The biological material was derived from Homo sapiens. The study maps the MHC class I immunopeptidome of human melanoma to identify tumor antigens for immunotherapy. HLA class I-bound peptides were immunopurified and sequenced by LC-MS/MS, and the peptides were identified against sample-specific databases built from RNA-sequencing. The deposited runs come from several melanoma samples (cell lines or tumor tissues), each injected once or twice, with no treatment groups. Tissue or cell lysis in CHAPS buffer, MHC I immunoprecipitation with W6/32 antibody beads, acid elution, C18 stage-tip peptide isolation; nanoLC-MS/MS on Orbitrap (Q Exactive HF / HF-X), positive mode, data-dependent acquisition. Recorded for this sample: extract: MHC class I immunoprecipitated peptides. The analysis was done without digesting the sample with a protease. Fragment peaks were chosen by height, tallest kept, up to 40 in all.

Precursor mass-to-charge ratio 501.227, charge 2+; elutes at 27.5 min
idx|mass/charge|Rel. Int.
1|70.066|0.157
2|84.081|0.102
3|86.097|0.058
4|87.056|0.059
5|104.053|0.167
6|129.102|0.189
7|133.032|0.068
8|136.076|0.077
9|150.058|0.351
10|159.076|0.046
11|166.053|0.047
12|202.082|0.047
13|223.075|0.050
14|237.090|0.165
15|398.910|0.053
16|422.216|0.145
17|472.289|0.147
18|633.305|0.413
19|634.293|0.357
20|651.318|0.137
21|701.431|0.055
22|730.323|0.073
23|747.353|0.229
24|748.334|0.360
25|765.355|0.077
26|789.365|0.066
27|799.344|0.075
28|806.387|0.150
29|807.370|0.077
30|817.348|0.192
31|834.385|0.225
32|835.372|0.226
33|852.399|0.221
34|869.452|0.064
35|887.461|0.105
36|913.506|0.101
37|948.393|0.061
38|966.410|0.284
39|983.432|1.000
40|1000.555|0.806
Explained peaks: y_1 +M = 150.058, y_2 +S = 237.090, b_6 = 651.318, b_7 +N = 765.355, b_8 +S = 852.399, b_4-NH3 = 422.216, b_6-H2O = 633.305, b_6-NH3 = 634.293, b_7-H2O = 747.353, b_7-NH3 = 748.334, b_8-H2O = 834.385, b_8-NH3 = 835.372, internal NS = 202.082, P immonium = 70.066, N immonium = 87.056, M immonium = 104.053
Call: QPRGPDNSM (prob. 90%)
Calculated monoisotopic mass: 1000.4396 Da
Intensity explained: 46%
Cleavages seen: 3 of 8
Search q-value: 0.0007
Protein match: Cold shock domain-containing protein E1 (CSDE1, O75534)
Protein's organism: Homo sapiens